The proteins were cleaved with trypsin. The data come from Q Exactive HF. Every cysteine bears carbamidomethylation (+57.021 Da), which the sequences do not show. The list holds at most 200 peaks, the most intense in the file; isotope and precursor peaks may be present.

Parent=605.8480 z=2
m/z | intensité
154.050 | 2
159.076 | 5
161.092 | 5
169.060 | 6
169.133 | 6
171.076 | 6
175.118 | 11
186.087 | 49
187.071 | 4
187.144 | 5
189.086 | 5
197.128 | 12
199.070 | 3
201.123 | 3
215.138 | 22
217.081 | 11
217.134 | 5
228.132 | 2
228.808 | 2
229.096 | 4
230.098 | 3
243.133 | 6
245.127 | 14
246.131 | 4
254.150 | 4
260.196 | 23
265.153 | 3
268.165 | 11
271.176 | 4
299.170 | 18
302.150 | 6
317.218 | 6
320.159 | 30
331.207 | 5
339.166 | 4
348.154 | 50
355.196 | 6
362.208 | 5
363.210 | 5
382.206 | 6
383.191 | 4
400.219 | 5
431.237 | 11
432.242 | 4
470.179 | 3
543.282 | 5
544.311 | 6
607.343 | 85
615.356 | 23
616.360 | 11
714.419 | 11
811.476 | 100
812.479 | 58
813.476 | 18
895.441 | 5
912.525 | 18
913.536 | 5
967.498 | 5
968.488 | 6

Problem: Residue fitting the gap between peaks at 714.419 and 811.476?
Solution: The spacing comes out at 97.057. That corresponds to proline (P), residue mass 97.053.

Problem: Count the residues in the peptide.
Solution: Number of residues: 12.

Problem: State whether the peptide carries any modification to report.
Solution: None to report.

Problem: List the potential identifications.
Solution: ANLTPVAIAQGR (confident, 99%)

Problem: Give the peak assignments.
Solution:
| m/z | ion |
|---|---|
| 169.060 | b2-NH3 |
| 169.133 | internal-PV-CO |
| 175.118 | y1 |
| 186.087 | b2 |
| 187.144 | internal-LT-CO |
| 197.128 | internal-PV |
| 215.138 | internal-LT |
| 228.132 | internal-NL |
| 268.165 | internal-PVA |
| 271.176 | a3 |
| 299.170 | b3 |
| 382.206 | b4-H2O |
| 383.191 | b4-NH3 |
| 400.219 | b4 |
| 431.237 | y4 |
| 432.242 | y4 M+1 |
| 615.356 | y6 |
| 616.360 | y6 M+1 |
| 714.419 | y7 |
| 811.476 | y8 |
| 812.479 | y8 M+1 |
| 813.476 | y8 M+2 |
| 912.525 | y9 |
| 913.536 | y9 M+1 |

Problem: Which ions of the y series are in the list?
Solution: y1, y4, y6, y7, y8 and y9.